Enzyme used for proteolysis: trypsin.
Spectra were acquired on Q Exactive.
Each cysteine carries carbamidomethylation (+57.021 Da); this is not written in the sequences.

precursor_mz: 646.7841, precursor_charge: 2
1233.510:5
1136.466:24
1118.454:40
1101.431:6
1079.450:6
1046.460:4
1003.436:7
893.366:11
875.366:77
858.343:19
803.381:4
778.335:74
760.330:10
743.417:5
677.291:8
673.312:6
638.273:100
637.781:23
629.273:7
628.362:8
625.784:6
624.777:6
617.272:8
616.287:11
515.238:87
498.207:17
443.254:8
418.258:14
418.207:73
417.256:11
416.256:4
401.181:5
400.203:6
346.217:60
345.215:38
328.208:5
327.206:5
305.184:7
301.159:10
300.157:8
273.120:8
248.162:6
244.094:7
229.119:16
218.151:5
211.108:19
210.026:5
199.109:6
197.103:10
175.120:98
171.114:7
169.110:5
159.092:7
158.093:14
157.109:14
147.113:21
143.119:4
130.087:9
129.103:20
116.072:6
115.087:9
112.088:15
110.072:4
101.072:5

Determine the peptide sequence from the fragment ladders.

The 2+ precursor ion, m/z 646.7841, has neutral mass 1291.554 Da.

From the C-terminus, the y series, with water plus one proton (19.018) as its origin:
y1 175.120: +156.102 = R
y3 418.207: +243.087 = a gap (could be D + Q, or E + N, or G + W, in either order)
y 677.291: +259.084 = a gap (could be C(+57.02) + V, or M + Q, in either order)
y 778.335: +101.044 = T
y 893.366: +115.031 = D
y 1079.450: +186.084 = W
y 1136.466: +57.016 = G
Step from the last y ion to MH+: 156.09 = R

Series: b; read from: N-terminus; start: a proton (1.007):
b 515.238: +514.231 = a gap, left open
b 616.287: +101.049 = T
b 673.312: +57.025 = G
b 875.366: +202.054 = a gap (could be D + S, in either order)
b 1003.436: +128.070 = Q
b 1118.454: +115.018 = D
From: last b ion; to: whole peptide (MH+ - H2O); difference: 156.10 = R

What the steps support is RGWDTG[gap 202.054]QDR; they leave the rest open.

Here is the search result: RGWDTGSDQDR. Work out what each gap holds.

- SD: calculated 202.059, observed 202.054
Calculated mass 1291.554 Da; observed 1291.554 Da.

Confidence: confident, 99%
Assignments: prec-17(2+) 638.273 | y1 175.120 | b4 515.238 | b8 875.366 | y7 778.335 | y3 418.207 | b10 1118.454 | y10 1136.466 | prec-18(2+) 637.781 | b8-17 858.343 | b4-17 498.207 | Imm-R-17 112.088 | y1-18 157.109 | y1-17 158.093 | y8 893.366 | b5 616.287 | b2-17 197.103 | y2-17 273.120 | y6 677.291 | b9 1003.436 | int DQ 244.094 | Imm-W 159.092 | b10-17 1101.431 | b6 673.312 | y9 1079.450 | y3-17 401.181 | Imm-Q 101.072